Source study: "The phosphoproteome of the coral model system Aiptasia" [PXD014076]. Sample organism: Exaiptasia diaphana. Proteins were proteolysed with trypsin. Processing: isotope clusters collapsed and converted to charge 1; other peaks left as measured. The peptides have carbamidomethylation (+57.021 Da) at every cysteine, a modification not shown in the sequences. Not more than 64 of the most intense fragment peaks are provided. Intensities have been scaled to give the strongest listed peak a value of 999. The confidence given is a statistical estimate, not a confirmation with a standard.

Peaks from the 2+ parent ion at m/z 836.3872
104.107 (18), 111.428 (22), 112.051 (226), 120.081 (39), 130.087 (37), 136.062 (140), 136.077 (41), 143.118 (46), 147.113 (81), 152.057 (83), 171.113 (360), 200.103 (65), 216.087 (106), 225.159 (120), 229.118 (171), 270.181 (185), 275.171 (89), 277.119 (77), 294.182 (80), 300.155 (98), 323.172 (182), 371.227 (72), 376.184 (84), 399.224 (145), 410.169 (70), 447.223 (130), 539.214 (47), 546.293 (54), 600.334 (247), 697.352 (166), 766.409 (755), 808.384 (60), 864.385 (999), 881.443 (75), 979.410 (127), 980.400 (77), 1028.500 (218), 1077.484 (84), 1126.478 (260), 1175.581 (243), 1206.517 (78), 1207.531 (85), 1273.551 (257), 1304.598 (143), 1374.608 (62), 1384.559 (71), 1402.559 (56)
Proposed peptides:
1. VAVEFFDPS[+79.9663]PEVQK, probability 0.99
Elemental formula: C74H111N16O26P
Calculated monoisotopic mass: 1670.7593 Da
Error: +0.3 ppm
Bonds covered: 9 of 13
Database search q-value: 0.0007
Protein match: Mitotic checkpoint protein BUB3 (A0A913XMI2)
Position in protein: 210-223
Precursor neutral mass: 1670.760 Da
Order taken from the database: V1-A2, P8-S9, P10-V12
Peaks accounted for: 147.113 = y1, 275.171 = y2, 600.334 = y5, 864.385 = y7, 979.410 = y8, 1126.478 = y9, 1273.551 = y10, 171.113 = b2, 270.181 = b3, 399.224 = b4, 546.293 = b5, 808.384 = b7, 130.087 = y1-17, 766.409 = y7-98, 881.443 = y8-98, 1028.500 = y9-98, 1175.581 = y10-98, 143.118 = a2, 371.227 = a4, 229.118 = internal VE, 277.119 = internal EF, 300.155 = internal AVE, 376.184 = internal VEF, 410.169 = internal FFD, 447.223 = internal AVEF, 539.214 = internal EFFD, 120.081 = imm. F